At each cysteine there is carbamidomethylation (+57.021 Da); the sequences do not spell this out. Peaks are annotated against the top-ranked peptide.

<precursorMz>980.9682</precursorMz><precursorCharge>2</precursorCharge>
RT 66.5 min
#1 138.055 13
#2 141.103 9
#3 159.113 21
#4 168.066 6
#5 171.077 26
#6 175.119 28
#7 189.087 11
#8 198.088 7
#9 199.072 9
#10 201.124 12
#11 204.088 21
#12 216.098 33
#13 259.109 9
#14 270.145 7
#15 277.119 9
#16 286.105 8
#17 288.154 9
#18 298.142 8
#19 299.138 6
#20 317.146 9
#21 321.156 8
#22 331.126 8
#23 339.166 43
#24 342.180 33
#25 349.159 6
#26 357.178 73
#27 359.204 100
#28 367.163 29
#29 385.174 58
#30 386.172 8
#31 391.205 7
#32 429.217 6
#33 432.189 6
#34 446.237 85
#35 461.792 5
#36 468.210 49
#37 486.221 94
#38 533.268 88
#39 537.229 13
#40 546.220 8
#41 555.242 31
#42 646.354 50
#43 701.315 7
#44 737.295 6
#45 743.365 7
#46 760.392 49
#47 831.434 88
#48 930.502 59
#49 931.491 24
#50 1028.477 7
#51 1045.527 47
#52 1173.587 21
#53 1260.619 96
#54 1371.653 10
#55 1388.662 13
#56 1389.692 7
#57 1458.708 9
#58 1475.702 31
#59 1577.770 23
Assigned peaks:
359.204 → y3
1260.619 → y12
486.221 → b5
533.268 → y5
831.434 → y8
446.237 → y4
357.178 → a4
930.502 → y9
385.174 → b4
646.354 → y6
760.392 → y7
468.210 → b5-H2O
1045.527 → y10
216.098 → internal SQ
342.180 → y3-NH3
1475.702 → y14
555.242 → b6-H2O
367.163 → b4-H2O
175.119 → y1
171.077 → a2
1173.587 → y11
1388.662 → y13
201.124 → internal VT
189.087 → internal TS
1371.653 → y13-NH3
317.146 → internal TSQ
288.154 → internal SVT
199.072 → b2
331.126 → internal SQD
286.105 → b3
198.088 → internal SQ-H2O
270.145 → internal SVT-H2O
701.315 → b7
743.365 → y7-NH3
Rank 1: (pyro)-QSSVTSQSQDVANLSSPSR - 99%
Mods: cyclisation to pyroglutamate on the N-terminus
Theoretical neutral mass: 1959.9134 Da
Bonds covered: 16 of 18
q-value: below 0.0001
Organism: Felis catus

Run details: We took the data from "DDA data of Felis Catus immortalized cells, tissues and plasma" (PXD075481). The sample originates from Felis catus. Experimental condition: material: brain tissue; health: healthy. Enzyme: trypsin. Spectra were recorded on Q Exactive HF using HCD fragmentation.